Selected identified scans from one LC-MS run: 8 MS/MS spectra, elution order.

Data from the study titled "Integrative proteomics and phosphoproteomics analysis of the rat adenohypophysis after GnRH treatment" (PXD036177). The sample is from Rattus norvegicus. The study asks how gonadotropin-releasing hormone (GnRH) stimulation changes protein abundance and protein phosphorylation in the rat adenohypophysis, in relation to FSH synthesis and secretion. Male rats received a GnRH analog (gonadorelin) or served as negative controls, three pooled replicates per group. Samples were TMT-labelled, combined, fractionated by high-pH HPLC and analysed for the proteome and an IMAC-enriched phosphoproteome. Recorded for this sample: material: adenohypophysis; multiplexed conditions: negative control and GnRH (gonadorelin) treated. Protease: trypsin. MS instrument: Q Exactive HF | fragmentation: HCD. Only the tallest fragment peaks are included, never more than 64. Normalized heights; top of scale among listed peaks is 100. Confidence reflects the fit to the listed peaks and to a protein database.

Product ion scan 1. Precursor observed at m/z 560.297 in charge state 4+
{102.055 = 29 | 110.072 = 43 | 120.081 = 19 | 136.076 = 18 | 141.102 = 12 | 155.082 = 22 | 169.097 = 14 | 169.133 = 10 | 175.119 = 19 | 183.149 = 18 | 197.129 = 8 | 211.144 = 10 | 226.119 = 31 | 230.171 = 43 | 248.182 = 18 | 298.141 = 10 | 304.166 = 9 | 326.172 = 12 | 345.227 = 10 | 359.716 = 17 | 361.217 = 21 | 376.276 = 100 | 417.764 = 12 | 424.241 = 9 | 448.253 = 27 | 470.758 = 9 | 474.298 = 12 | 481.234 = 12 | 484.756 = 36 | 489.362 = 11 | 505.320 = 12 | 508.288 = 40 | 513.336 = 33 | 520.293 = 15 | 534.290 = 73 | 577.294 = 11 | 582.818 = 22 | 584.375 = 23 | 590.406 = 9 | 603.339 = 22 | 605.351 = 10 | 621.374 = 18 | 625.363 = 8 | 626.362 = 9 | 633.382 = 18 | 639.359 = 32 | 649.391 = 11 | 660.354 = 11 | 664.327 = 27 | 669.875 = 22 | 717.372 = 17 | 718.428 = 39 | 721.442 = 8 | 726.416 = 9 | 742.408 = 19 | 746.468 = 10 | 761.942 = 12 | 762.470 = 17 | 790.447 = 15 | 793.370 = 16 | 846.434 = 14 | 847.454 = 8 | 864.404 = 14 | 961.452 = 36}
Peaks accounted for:
175.119	y1
361.217	y3
448.253	y4
577.294	y5
664.327	y6
793.370	y7
864.404	y8
961.452	y9
481.234	y9^2
605.351	b3
742.408	b4
484.756	b6^2
534.290	b7^2
582.818	b8^2
639.359	b9^2
298.141	int. PAE
326.172	int. PEV
102.055	immonium E
110.072	immonium H
120.081	immonium F
230.171	tag ion
Candidate: [+229.1629]-LFDHPEVPIPAESESVSR (confidence 99%)
Calculated mass: 2237.1531 Da; Matched intensity: 41%; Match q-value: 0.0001

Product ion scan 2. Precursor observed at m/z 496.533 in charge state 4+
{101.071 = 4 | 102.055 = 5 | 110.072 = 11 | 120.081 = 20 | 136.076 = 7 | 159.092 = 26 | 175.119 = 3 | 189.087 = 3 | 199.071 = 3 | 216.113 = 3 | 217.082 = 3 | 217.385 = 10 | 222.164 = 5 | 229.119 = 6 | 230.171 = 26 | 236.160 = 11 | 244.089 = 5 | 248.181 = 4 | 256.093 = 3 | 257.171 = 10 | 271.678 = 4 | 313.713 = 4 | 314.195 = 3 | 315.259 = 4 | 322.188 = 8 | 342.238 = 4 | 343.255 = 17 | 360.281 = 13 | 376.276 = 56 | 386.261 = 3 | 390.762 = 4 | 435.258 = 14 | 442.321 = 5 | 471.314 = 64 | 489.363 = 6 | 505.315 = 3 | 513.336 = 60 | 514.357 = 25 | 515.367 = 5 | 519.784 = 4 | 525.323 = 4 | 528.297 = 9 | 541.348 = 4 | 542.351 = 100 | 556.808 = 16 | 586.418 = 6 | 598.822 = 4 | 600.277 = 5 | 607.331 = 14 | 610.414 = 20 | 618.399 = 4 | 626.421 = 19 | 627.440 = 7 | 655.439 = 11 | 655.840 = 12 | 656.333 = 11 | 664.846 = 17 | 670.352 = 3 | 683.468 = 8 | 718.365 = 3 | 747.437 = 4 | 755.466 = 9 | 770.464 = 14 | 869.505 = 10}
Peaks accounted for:
376.276	y1
513.336	y2
257.171	y2^2
626.421	y3
313.713	y3^2
755.466	y4
869.505	y5
435.258	y5^2
528.297	y6^2
556.808	y7^2
607.331	y8^2
664.846	y9^2
343.255	b1
471.314	b2
542.351	b3
655.439	b4
770.464	b5
519.784	y6-17^2
598.822	y8-17^2
655.840	y9-18^2
656.333	y9-17^2
525.323	b3-17
315.259	a1
514.357	a3
627.440	a4
189.087	int. DT-28
199.071	int. DT-18
217.082	int. DT
229.119	int. LD
101.071	immonium Q
102.055	immonium E
110.072	immonium H
159.092	immonium W
230.171	tag ion
Candidate: [+229.1629]-LQALDTGWNELHK[+229.1629] (confidence 99%)
Calculated mass: 1982.0991 Da; Matched intensity: 76%; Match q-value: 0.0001

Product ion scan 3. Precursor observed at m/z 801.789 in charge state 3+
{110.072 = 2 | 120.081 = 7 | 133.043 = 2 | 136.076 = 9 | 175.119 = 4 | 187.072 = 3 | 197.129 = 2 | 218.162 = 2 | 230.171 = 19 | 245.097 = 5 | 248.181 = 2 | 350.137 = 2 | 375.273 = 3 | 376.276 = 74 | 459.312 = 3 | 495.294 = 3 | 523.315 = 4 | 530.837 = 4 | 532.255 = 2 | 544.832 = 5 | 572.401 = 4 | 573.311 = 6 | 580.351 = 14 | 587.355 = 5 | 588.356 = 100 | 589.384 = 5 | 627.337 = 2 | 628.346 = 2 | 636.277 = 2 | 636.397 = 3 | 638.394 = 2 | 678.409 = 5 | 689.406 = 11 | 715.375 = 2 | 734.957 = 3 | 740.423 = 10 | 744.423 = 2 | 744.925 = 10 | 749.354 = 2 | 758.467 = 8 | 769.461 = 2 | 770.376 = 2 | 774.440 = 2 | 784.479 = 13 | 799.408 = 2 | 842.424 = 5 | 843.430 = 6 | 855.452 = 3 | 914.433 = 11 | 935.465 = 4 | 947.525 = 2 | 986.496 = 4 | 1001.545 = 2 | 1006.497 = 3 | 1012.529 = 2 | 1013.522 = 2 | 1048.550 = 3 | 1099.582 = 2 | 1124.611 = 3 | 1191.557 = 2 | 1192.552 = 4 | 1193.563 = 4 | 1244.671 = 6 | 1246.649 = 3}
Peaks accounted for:
175.119	y1
636.277	y5
749.354	y6
935.465	y8
1048.550	y9
1244.671	y11
495.294	b4^2
544.832	b5^2
580.351	b6^2
678.409	b8^2
734.957	b9^2
843.430	y15-18^2
769.461	b10-18^2
133.043	immonium C(cam)
230.171	tag ion
Candidate: [+229.1629]-LK[+229.1629]EC[+57.0215]VAPVLSVLTEC[+57.0215]AR (confidence 90%)
Calculated mass: 2402.3431 Da; Matched intensity: 18%; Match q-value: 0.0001
Another precursor seems to contribute: [+229.1629]-DVEPEDPM[+15.9949]FLMDPFAIHR (3+), giving b3 573.311, y6 740.423, b5 799.408, y7 855.452, b6 914.433, y8 986.496, y10 1246.649

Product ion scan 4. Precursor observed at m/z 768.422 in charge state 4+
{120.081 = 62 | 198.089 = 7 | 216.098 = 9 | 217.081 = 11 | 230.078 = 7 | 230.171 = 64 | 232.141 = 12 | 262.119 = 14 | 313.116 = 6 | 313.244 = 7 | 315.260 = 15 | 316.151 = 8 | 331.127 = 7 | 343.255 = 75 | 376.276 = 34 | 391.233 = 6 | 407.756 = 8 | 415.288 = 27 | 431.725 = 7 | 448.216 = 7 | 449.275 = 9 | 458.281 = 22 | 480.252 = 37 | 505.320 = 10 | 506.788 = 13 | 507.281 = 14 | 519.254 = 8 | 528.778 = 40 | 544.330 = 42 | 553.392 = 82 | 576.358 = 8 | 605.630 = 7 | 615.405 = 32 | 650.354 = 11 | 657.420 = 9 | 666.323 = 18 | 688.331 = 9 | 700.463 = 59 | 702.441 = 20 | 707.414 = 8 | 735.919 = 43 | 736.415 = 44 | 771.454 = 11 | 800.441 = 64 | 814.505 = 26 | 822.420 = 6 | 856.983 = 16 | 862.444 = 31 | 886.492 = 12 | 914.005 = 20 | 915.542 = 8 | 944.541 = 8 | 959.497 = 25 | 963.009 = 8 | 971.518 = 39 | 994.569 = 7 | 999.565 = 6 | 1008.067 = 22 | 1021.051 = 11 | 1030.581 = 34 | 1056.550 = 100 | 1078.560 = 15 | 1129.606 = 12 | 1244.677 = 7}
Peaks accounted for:
232.141	y2
448.216	y4
519.254	y5
666.323	y6
862.444	y8
431.725	y8^2
959.497	y9
480.252	y9^2
1056.550	y10
528.778	y10^2
707.414	y11^2
735.919	y12^2
800.441	y13^2
856.983	y14^2
914.005	y15^2
971.518	y16^2
1021.051	y17^2
1078.560	y18^2
343.255	b1
553.392	b3
700.463	b4
814.505	b5
1030.581	b7
1244.677	b9
1008.067	b14^2
216.098	y4-17^2
963.009	y16-17^2
315.260	a1
217.081	int. TD
230.078	int. DN
262.119	int. FN
313.116	int. NTD-18
316.151	int. TDV
331.127	int. NTD
391.233	int. PPPV
415.288	int. GK[+229.1629]
544.330	int. EGK[+229.1629]
688.331	int. PLFNTD
120.081	immonium F
230.171	tag ion
736.415	y12^2+i
Candidate: [+229.1629]-IPLFNTDVDNLEGK[+229.1629]PPPVFASEGR (confidence 99%)
Calculated mass: 3069.6541 Da; Matched intensity: 80%; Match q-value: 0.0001

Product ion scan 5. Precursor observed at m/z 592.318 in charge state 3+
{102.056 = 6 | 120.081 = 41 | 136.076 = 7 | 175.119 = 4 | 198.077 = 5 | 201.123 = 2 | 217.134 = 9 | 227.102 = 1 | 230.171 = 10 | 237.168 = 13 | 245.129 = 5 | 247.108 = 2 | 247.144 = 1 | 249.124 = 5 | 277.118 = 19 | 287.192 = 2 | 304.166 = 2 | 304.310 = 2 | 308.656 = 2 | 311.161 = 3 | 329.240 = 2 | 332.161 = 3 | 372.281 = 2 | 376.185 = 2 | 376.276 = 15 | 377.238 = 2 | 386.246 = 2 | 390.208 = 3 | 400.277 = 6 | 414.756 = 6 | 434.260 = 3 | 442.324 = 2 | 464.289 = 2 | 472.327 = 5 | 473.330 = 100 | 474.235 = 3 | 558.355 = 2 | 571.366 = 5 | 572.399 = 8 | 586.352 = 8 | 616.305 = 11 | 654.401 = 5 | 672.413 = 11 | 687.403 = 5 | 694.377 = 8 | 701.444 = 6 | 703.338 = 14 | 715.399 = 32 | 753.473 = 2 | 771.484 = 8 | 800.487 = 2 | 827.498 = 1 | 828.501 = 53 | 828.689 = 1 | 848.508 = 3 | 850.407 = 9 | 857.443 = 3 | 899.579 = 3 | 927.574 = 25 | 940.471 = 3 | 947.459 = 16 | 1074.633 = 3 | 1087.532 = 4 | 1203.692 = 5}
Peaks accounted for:
175.119	y1
390.208	y3
616.305	y5
308.656	y5^2
703.338	y6
850.407	y7
947.459	y8
474.235	y8^2
287.192	b1
400.277	b2
586.352	b3
715.399	b4
372.281	a2
687.403	a4
332.161	int. PFS
102.056	immonium E
120.081	immonium F
230.171	tag ion
Candidate: [+229.1629]-GIWELPFSPENTR (confidence 99%)
Calculated mass: 1773.9253 Da; Matched intensity: 31%; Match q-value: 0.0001
Another precursor seems to contribute: [+229.1629]-VLETVGVFEVPK[+229.1629] (3+), giving y1 376.276, b2 442.324, y2 473.330, b3 571.366, y3 572.399, b4 672.413, y4 701.444, b5 771.484, b6 828.501, y5 848.508, b7 927.574, b9 1203.692

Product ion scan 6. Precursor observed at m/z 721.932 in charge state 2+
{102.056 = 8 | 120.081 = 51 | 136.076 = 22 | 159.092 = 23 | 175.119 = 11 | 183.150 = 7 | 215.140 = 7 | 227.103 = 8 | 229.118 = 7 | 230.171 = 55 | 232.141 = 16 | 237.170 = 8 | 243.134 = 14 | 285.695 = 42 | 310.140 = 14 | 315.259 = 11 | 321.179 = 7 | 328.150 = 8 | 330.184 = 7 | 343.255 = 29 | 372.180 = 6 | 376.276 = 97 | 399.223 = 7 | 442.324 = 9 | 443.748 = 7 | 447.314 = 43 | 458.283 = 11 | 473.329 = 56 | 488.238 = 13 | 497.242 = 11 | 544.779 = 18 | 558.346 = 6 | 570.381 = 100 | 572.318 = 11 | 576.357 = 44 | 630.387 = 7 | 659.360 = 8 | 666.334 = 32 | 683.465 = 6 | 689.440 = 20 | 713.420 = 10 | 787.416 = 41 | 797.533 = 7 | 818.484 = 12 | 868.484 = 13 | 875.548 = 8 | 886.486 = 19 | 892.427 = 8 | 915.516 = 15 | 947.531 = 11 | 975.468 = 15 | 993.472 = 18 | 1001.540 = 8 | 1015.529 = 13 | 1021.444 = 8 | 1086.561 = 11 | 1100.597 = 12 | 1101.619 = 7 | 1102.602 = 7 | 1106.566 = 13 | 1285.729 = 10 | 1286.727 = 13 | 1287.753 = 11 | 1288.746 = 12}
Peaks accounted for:
175.119	y1
232.141	y2
1001.540	y10
343.255	b1
442.324	b2
315.259	a1
713.420	precursor-17^2
102.056	immonium E
230.171	tag ion
Candidate: [+229.1629]-LVNALASLAEGR (confidence 90%)
Calculated mass: 1441.8456 Da; Matched intensity: 13%; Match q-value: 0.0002

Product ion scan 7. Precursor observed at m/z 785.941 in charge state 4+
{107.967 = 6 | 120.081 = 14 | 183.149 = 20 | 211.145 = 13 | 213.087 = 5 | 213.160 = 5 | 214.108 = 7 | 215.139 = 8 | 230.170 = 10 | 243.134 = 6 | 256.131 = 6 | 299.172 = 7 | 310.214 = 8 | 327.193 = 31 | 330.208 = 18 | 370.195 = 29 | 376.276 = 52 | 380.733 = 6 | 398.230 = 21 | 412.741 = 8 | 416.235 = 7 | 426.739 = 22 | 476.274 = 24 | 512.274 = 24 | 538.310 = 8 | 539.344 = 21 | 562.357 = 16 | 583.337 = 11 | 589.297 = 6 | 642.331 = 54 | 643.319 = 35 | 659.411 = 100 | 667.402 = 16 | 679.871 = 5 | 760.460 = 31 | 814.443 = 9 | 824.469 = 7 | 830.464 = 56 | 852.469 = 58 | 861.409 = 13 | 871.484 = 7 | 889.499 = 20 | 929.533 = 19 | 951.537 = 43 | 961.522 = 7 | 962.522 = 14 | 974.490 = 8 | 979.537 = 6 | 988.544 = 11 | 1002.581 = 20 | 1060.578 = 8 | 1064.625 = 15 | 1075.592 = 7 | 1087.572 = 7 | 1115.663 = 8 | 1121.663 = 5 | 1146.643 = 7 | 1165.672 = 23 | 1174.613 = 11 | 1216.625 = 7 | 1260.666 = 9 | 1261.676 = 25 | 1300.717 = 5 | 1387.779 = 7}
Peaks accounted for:
376.276	y1
562.357	y2
659.411	y3
330.208	y3^2
760.460	y4
380.733	y4^2
889.499	y5
1002.581	y6
1115.663	y7
1387.779	y10
988.544	y16^2
416.235	b2
642.331	b4
852.469	b6
951.537	b7
1064.625	b8
1165.672	b9
871.484	y5-18
979.537	y16-18^2
398.230	b2-18
824.469	a6
183.149	int. PI-28
211.145	int. PI
213.160	int. IV
215.139	int. LT
243.134	int. LE
256.131	int. TPG
299.172	int. NAL
310.214	int. PIV
589.297	int. PGTYGL
230.170	tag ion
Candidate: [+229.1629]-GEPEPIVLTPGTYGLSNALLETPWK[+229.1629] (confidence 99%)
Calculated mass: 3139.7211 Da; Matched intensity: 56%; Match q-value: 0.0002

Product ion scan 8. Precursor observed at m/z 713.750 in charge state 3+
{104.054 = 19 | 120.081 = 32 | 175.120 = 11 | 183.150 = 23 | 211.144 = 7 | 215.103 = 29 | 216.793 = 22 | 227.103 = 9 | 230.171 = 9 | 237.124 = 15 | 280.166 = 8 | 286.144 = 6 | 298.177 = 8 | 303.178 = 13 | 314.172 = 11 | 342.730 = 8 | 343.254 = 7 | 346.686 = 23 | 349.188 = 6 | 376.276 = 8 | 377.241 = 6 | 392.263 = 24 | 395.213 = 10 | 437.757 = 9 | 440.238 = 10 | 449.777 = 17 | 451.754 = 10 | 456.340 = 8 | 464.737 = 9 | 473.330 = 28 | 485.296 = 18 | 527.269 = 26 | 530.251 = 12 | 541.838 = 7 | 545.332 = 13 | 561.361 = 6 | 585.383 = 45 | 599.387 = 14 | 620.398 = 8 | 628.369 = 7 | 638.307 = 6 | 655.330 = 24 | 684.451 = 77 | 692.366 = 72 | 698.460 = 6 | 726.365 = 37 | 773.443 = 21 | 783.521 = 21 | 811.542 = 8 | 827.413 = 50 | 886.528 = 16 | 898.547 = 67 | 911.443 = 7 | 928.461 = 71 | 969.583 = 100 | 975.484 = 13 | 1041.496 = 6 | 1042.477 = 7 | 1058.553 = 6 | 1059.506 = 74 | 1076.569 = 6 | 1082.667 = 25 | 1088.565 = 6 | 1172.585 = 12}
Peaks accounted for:
175.120	y1
599.387	y5
698.460	y6
811.542	y7
343.254	b1
561.361	b3
773.443	b5
886.528	b6
120.081	immonium F
230.171	tag ion
Candidate: [+229.1629]-LAFPDLPESELVPLITR (confidence 90%)
Calculated mass: 2138.2190 Da; Matched intensity: 10%; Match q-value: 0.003
Another precursor seems to contribute: [+229.1629]-IIEVVDAIMTTAQSHQR (3+), giving y2 303.178, y3 440.238, b2 456.340, y4 527.269, b3 585.383, y5 655.330, b4 684.451, y6 726.365, b5 783.521, y7 827.413, b6 898.547, y8 928.461, b7 969.583, y9 1059.506, b8 1082.667, y10 1172.585